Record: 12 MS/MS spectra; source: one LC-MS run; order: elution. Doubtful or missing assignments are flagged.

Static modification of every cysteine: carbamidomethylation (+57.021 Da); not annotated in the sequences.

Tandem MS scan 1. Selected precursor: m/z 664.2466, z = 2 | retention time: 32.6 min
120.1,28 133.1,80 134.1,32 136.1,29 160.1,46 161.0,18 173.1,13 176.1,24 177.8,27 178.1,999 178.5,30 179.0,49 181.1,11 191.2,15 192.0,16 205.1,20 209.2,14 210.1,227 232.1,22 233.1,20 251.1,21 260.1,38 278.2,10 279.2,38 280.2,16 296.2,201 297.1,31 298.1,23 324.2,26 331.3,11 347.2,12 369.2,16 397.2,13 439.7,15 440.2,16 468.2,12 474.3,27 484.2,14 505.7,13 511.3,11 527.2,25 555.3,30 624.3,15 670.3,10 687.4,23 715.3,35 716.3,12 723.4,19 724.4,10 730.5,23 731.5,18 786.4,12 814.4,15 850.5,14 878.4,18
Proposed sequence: CYCDAAHCVAT - good, 85% / something unlisted - speculative, 15%
PTMs: only the fixed ones
Precursor error: -0.4 ppm
Bond coverage: 2 of 10
Specificity: one end was not made by the enzyme
Stretches of unproven order: C1-Y2, C3-A10
Explained peaks:
120.1 → y1
133.1 → a1
136.1 → Imm-Y
296.2 → a2
324.2 → b2

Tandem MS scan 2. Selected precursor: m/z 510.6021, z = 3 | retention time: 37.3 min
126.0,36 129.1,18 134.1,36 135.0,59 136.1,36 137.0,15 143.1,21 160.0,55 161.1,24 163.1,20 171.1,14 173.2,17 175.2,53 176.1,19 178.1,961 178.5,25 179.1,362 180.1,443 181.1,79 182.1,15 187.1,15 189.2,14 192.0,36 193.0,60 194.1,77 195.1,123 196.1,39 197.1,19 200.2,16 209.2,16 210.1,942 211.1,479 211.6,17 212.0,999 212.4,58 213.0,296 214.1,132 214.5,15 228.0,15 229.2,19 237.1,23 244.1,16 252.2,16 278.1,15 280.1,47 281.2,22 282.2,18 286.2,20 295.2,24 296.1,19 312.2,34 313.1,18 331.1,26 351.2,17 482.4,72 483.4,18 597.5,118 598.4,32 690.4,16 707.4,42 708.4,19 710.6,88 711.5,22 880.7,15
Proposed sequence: VHNNGQGLIDGIHR - good, 90%
PTMs: none
Precursor error: -0.9 ppm
Bond coverage: 7 of 13
Specificity: one end was not made by the enzyme
Stretches of unproven order: V1-H2, N3-G7, G11-I12
Explained peaks:
175.2 → y1
237.1 → b2
312.2 → y2
482.4 → y4
483.4 → y4 13C
597.5 → y5
598.4 → y5 13C
707.4 → b7
708.4 → b7 13C
710.6 → y6
711.5 → y6 13C

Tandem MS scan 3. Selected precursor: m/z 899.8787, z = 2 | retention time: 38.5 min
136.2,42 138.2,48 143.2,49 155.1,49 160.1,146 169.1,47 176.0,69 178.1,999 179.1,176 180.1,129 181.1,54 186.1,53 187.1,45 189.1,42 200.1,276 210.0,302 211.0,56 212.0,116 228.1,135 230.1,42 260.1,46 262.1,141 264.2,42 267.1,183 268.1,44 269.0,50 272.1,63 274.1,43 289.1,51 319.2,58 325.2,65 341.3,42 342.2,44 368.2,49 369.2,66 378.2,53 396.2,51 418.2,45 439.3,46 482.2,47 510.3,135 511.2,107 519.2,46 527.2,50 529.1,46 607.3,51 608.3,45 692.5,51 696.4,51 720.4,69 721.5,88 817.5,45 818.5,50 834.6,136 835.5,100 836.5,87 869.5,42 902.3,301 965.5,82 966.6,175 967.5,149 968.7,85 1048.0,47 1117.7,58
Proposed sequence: HEENPINPGVGQCCTS - good, 90%
PTMs: only the fixed ones
Precursor error: +1.0 ppm
Bond coverage: 7 of 15
Specificity: one end was not made by the enzyme
Stretches of unproven order: H1-E2, P8-Q12, C13-S16
Explained peaks:
189.1 → y2-H2O
267.1 → b2
368.2 → a3
378.2 → b3-H2O
396.2 → b3
482.2 → a4
510.3 → b4
527.2 → y4
607.3 → b5
692.5 → a6
720.4 → b6
817.5 → b7-NH3
834.6 → b7
965.5 → y9

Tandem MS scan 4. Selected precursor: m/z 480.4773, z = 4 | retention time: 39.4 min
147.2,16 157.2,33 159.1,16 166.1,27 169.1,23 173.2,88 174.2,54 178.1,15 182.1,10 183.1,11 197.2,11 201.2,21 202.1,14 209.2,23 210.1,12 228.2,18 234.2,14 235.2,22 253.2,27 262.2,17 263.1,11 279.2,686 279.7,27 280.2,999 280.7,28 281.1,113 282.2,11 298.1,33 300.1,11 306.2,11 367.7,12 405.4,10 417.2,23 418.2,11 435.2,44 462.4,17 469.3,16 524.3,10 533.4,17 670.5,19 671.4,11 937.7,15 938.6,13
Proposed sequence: CHHPSDFTPAVHASLDK - firm, 99%
PTMs: only the fixed ones
Precursor error: +0.5 ppm
Bond coverage: 2 of 16
Specificity: one end was not made by the enzyme
Stretches of unproven order: C1-H2, P4-K17
Explained peaks:
280.2 → b2-H2O
298.1 → b2
417.2 → b3-H2O
435.2 → b3

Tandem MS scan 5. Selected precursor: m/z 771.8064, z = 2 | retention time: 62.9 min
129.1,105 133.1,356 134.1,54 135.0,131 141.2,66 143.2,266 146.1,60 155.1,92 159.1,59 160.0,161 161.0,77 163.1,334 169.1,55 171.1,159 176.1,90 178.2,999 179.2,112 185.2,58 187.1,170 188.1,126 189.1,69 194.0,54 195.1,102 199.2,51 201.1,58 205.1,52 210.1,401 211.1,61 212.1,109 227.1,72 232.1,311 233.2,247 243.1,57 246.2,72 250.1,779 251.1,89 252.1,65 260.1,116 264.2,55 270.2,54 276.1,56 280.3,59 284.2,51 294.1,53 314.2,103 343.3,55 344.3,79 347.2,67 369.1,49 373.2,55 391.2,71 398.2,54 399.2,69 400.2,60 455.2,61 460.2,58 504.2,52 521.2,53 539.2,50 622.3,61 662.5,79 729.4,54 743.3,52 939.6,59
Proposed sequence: AVLDDCSCCLVCA - fair, 80% / something unlisted - speculative, 20%
Explained peaks:
143.2 → a2
171.1 → b2
232.1 → y2-H2O
250.1 → y2
284.2 → b3
399.2 → b4
622.3 → y5
743.3 → b7-H2O

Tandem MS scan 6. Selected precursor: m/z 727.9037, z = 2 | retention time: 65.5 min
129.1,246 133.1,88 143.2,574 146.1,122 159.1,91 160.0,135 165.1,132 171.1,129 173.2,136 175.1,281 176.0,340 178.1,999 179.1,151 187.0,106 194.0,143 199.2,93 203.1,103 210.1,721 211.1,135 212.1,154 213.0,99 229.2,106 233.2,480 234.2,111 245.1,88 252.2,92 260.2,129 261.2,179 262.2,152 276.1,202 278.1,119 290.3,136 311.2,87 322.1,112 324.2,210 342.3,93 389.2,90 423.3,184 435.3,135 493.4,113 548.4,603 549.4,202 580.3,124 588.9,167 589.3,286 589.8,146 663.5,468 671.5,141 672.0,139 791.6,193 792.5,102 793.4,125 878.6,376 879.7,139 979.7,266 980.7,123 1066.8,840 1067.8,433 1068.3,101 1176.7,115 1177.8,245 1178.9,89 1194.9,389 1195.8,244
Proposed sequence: LFQSTSKDLLFR - firm, 99%
PTMs: none
Precursor error: -0.0 ppm
Bond coverage: 11 of 11
Specificity: one end was not made by the enzyme
Stretches of unproven order: none
Explained peaks:
175.1 → y1
233.2 → a2
261.2 → b2
322.1 → y2
389.2 → b3
435.3 → y3
548.4 → y4
663.5 → y5
671.5 → y11++
791.6 → y6
878.6 → y7
879.7 → y7 13C
979.7 → y8
980.7 → y8 13C
1066.8 → y9
1067.8 → y9 13C
1176.7 → y10-H2O
1194.9 → y10
1195.8 → y10 13C

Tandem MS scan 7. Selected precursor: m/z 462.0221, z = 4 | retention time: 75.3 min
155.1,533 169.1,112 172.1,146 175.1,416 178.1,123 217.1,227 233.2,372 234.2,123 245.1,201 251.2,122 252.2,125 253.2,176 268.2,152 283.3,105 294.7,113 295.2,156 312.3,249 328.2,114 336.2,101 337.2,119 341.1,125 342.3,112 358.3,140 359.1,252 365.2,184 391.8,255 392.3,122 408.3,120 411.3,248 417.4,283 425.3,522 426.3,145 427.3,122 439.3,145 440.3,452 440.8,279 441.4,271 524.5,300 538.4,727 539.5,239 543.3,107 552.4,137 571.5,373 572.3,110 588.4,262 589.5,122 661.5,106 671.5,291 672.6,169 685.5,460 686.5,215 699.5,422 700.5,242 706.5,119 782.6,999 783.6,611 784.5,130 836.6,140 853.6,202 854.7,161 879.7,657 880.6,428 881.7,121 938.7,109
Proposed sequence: FLRPGQPGLPPFLLHR - firm, 99%
PTMs: none
Precursor error: +1.1 ppm
Bond coverage: 11 of 15
Specificity: one end was not made by the enzyme
Stretches of unproven order: F1-R3, P4-G5, P7-G8
Explained peaks:
175.1 → y1
233.2 → a2
295.2 → y2-NH3
312.3 → y2
391.8 → y6++
408.3 → y3-NH3
417.4 → b3
425.3 → y3
426.3 → y3 13C
440.3 → y7++
538.4 → y4
539.5 → y4 13C
571.5 → b5
572.3 → b5 13C
671.5 → a6
685.5 → y5
686.5 → y5 13C
699.5 → b6
700.5 → b6 13C
782.6 → y6
783.6 → y6 13C
853.6 → b8
879.7 → y7
880.6 → y7 13C

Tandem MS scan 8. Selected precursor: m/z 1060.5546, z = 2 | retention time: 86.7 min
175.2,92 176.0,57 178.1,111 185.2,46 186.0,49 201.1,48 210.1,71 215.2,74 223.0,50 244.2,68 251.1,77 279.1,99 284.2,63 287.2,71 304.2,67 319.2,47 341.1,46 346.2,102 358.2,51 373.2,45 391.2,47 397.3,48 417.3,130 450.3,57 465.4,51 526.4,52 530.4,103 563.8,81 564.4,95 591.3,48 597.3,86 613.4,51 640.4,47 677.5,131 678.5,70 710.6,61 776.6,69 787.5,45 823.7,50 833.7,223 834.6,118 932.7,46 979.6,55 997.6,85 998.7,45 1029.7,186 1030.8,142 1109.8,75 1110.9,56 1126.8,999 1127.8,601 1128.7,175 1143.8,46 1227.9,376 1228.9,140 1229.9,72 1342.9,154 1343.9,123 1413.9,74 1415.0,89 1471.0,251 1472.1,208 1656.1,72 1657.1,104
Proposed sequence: YSITGQGADTPPVGVFIIER - firm, 99%
PTMs: none
Precursor error: -0.2 ppm
Bond coverage: 16 of 19
Specificity: one end was not made by the enzyme
Stretches of unproven order: Y1-S2, I3-T4, G5-Q6
Explained peaks:
175.2 → y1
251.1 → b2
287.2 → y2-NH3
304.2 → y2
346.2 → b3-H2O
417.3 → y3
465.4 → b4
530.4 → y4
563.8 → y10++
677.5 → y5
678.5 → y5 13C
776.6 → y6
833.7 → y7
834.6 → y7 13C
932.7 → y8
1029.7 → y9
1030.8 → y9 13C
1109.8 → y10-NH3
1110.9 → y10-NH3 13C
1126.8 → y10
1127.8 → y10 13C
1227.9 → y11
1228.9 → y11 13C
1342.9 → y12
1343.9 → y12 13C
1413.9 → y13
1471.0 → y14
1472.1 → y14 13C
1656.1 → y16

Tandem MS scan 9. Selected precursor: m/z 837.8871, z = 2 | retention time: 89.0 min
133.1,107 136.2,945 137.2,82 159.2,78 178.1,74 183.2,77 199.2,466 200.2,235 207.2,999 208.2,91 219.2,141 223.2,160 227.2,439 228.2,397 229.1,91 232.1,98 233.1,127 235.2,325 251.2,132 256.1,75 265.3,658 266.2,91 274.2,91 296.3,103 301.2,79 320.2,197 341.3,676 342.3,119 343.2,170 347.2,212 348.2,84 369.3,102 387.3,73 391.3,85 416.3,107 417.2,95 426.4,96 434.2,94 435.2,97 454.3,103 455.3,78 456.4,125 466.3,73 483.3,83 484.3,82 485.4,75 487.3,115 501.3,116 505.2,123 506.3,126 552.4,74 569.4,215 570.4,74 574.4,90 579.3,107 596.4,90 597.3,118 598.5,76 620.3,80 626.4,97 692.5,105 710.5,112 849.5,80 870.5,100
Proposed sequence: LLNLDGTCADSYSFV - fair, 70% / something unlisted - speculative, 30%
Explained peaks:
136.2 → Imm-Y
199.2 → a2
227.2 → b2
265.3 → y2
341.3 → b3
426.4 → a4
454.3 → b4
552.4 → b5-NH3
569.4 → b5
570.4 → b5 13C
626.4 → b6
870.5 → b8-NH3

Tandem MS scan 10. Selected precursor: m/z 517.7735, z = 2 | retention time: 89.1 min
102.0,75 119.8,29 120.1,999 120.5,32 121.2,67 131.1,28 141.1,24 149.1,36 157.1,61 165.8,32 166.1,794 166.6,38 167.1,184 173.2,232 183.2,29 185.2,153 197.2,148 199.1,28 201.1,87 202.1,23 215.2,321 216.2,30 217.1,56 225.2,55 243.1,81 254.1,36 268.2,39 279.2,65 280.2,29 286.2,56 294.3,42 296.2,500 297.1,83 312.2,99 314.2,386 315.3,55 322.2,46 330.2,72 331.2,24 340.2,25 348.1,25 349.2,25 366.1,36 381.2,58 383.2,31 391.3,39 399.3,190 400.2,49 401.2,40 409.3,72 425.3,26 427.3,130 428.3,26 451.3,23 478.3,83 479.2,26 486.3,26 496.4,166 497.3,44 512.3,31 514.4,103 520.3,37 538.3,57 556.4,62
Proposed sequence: ELPSEISIF - firm, 99%
PTMs: none
Precursor error: -0.7 ppm
Bond coverage: 6 of 8
Specificity: one end was not made by the enzyme
Stretches of unproven order: E1-L2, I6-S7
Explained peaks:
120.1 → Imm-F
166.1 → y1
215.2 → a2
225.2 → b2-H2O
243.1 → b2
279.2 → y2
312.2 → a3
322.2 → b3-H2O
340.2 → b3
399.3 → a4
409.3 → b4-H2O
427.3 → b4
428.3 → b4 13C
538.3 → b5-H2O
556.4 → b5

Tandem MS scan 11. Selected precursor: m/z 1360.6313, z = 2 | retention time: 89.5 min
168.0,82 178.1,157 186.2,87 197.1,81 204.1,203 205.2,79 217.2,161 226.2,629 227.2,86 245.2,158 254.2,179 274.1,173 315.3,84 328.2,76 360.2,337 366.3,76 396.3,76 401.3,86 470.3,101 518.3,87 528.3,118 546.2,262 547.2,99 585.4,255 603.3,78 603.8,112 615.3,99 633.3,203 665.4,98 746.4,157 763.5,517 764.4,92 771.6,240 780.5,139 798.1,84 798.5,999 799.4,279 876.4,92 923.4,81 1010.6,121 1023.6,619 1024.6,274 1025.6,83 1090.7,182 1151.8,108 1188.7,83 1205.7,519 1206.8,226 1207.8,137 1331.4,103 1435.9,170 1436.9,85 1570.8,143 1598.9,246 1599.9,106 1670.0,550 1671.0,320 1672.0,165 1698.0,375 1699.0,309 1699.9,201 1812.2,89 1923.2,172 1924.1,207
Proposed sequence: RPCFSDLTLDETYVPKPFDGESF - good, 90%
PTMs: only the fixed ones
Precursor error: +0.2 ppm
Bond coverage: 10 of 22
Specificity: one end was not made by the enzyme
Stretches of unproven order: R1-P2, C3-D6, T8-L9, E11-T12, P15-K16, F18-F23
Explained peaks:
226.2 → a2
254.2 → b2
396.3 → b3-H2O
746.4 → b6-NH3
763.5 → b6
764.4 → b6 13C
780.5 → y7-H2O
798.5 → y7
799.4 → y7 13C
876.4 → b7
923.4 → y16++
1010.6 → b17++
1023.6 → y9
1024.6 → y9 13C
1090.7 → b9
1188.7 → b10-NH3
1205.7 → b10
1206.8 → b10 13C
1435.9 → b12
1436.9 → b12 13C
1598.9 → b13
1599.9 → b13 13C
1698.0 → b14
1699.0 → b14 13C
1923.2 → b16
1924.1 → b16 13C

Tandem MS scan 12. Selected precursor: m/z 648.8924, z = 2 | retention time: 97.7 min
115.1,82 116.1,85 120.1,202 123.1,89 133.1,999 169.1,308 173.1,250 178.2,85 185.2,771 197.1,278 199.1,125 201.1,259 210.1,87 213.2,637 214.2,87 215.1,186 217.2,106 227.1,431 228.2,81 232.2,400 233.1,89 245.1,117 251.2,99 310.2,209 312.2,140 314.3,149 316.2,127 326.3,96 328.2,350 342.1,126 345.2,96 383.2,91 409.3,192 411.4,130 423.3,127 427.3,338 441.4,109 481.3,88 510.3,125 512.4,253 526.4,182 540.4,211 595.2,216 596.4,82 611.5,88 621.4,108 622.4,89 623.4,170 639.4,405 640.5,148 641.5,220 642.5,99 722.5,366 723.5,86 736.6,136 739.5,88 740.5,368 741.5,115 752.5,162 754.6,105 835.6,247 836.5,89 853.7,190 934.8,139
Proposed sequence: VLTPETVLVLVN - firm, 99%
PTMs: none
Precursor error: +0.1 ppm
Bond coverage: 10 of 11
Specificity: one end was not made by the enzyme
Stretches of unproven order: V1-L2
Explained peaks:
115.1 → y1-H2O
116.1 → y1-NH3
133.1 → y1
185.2 → a2
213.2 → b2
232.2 → y2
314.3 → b3
345.2 → y3
411.4 → b4
427.3 → y4-NH3
512.4 → a5
540.4 → b5
623.4 → b6-H2O
641.5 → b6
642.5 → b6 13C
722.5 → b7-H2O
723.5 → b7-H2O 13C
739.5 → y7-H2O
740.5 → b7
741.5 → b7 13C
835.6 → b8-H2O
836.5 → b8-H2O 13C
853.7 → b8

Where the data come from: Peptides were generated by digestion with trypsin. Which fragmentation method? HCD. Fragments were measured at unit resolution, so match them within 0.5 m/z.